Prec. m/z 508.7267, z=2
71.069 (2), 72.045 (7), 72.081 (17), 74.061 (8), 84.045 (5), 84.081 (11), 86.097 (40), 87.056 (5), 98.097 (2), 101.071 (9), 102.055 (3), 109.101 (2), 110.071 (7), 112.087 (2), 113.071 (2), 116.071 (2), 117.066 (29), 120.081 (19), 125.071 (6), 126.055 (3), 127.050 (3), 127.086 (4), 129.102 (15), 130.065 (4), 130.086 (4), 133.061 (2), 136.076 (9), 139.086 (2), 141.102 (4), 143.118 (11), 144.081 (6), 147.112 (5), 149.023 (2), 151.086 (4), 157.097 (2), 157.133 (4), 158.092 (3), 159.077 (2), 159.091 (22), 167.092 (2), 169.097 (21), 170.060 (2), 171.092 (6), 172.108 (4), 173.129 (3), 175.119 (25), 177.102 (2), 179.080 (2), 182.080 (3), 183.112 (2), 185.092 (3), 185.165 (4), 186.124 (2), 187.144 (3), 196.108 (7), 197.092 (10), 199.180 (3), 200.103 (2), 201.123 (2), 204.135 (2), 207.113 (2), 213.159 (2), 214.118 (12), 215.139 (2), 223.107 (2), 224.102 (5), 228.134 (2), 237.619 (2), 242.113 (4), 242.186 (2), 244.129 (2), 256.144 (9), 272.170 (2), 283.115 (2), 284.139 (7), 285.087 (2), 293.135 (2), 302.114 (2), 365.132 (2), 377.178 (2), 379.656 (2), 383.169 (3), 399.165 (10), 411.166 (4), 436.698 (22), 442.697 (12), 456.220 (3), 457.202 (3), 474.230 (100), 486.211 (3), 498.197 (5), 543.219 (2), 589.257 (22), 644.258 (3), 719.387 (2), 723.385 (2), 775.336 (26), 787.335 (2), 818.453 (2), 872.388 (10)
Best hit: (cam)-SPWDPSDR
Match confidence: 90%
Modifications: carbamidomethylation on the N-terminus; Elemental formula: C43H61N13O16; Calculated monoisotopic mass: 1015.4359 Da; Mass error: +2.9 ppm; Explained intensity: 47%; Bonds covered: 6 of 7; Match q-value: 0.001; Residues whose order the peaks leave open: S6-D7
Ions assigned:
mz,ion
175.119,y1 +R
377.178,y3 +SD
474.230,y4 +P
237.619,y4 2+
589.257,y5 +D
775.336,y6 +W
872.388,y7 +P
436.698,y7 2+
242.113,b2 +(cam)-SP
543.219,b4 +WD
158.092,y1-NH3
456.220,y4-H2O
457.202,y4-NH3
379.656,y6-NH3 2+
224.102,b2-H2O
117.066,a1
214.118,a2
157.097,int PS-CO
185.092,int PS
256.144,int PW-CO
284.139,int PW
302.114,int WD
399.165,int PWD
112.087,Imm-R-NH3
159.091,Imm-W

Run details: Conditions of this sample: material: lung. The digest was prepared with trypsin. The fragmentation method was HCD.